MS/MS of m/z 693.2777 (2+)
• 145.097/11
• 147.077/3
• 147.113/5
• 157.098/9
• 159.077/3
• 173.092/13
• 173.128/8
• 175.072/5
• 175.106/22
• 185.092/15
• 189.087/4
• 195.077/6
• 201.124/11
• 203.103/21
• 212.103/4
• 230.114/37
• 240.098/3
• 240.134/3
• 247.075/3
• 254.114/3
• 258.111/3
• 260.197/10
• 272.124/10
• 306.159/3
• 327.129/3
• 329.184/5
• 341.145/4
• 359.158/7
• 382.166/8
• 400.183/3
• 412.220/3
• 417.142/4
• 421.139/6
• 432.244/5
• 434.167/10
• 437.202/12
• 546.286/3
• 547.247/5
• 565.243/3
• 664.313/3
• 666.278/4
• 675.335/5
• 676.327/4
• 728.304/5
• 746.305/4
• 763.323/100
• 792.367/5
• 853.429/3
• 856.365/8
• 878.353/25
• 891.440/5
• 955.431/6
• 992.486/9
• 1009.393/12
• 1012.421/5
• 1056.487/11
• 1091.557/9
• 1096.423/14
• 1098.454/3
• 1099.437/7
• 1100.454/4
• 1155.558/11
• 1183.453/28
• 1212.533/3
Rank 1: TTSSMDPNDMMR
Confidence: almost certain
Monoisotopic mass: 1384.5421 Da
Precursor mass error: -0.9 ppm
Explained intensity: 53%
Cleavages seen: 8 of 11
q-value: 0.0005
From protein: Serine/threonine-protein kinase MARK1 (MARK1, Q9P0L2)
Taxon: Homo sapiens
Observed mass: 1384.541 Da
Matched peaks:
- 147.077: internal SS-CO
- 175.072: internal SS
- 175.106: a2+
- 185.092: b2-H2O+
- 189.087: internal TS
- 203.103: b2+
- 212.103: internal PN
- 247.075: internal MD
- 272.124: b3-H2O+
- 306.159: y2+
- 327.129: internal DPN
- 359.158: b4-H2O+
- 382.166: y6++
- 421.139: internal SSMD
- 437.202: y3+
- 666.278: y5+
- 746.305: y6-NH3+
- 763.323: y6+
- 878.353: y7+
- 1009.393: y8+
- 1096.423: y9+
- 1183.453: y10+

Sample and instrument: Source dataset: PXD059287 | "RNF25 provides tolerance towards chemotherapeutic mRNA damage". Taxonomy: Homo sapiens. Sample details: strain: HAP1; material: cells; dose: 5 µM; time: 4 hours; extract: diGly (ubiquitin remnant) peptide enrichment. The enzyme used for digestion was trypsin. MS2 spectra: HCD, acquired on Q Exactive Plus.